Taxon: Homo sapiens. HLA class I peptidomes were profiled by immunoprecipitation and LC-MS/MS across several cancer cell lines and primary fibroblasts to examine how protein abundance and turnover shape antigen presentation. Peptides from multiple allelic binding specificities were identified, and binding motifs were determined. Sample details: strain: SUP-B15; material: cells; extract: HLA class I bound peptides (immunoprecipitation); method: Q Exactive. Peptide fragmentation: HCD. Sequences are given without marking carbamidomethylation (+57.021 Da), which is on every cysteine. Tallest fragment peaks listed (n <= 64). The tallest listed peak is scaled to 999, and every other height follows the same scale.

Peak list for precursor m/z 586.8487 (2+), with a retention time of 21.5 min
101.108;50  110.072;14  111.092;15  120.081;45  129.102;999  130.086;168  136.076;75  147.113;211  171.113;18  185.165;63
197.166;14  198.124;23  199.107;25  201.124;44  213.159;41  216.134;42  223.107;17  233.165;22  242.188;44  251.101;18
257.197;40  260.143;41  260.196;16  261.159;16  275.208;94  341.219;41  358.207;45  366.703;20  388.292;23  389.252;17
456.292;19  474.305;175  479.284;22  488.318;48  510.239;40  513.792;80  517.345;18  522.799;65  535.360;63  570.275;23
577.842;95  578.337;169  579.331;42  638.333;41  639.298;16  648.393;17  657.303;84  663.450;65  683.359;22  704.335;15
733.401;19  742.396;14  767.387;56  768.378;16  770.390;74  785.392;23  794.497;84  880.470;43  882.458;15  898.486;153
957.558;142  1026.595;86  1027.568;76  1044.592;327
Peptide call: KSYMKFLKK
Assignment confidence: 99%
Modifications: none
Precursor mass error: +3.5 ppm
Share of listed intensity explained: 78%
Bond coverage: 8 of 8
Taxon: Homo sapiens
Precursor neutral mass: 1171.683 Da
Fragment annotation: 147.113 = y1; 275.208 = y2; 388.292 = y3; 535.360 = y4; 663.450 = y5; 794.497 = y6; 957.558 = y7; 479.284 = y7++; 1044.592 = y8; 522.799 = y8++; 216.134 = b2; 510.239 = b4; 638.333 = b5; 898.486 = b7; 513.792 = b8++; 129.102 = y1-H2O; 130.086 = y1-NH3; 257.197 = y2-H2O; 1027.568 = y8-NH3; 198.124 = b2-H2O; 199.107 = b2-NH3; 767.387 = b6-H2O; 768.378 = b6-NH3; 880.470 = b7-H2O; 101.108 = a1; 577.842 = precursor-H2O++; 578.337 = precursor-NH3++; 223.107 = SY-CO internal; 233.165 = FL-CO internal; 242.188 = LK internal; 251.101 = SY internal; 260.143 = MK internal; 261.159 = FL internal; 389.252 = KFL internal; 570.275 = YMKF internal; 120.081 = immonium F; 136.076 = immonium Y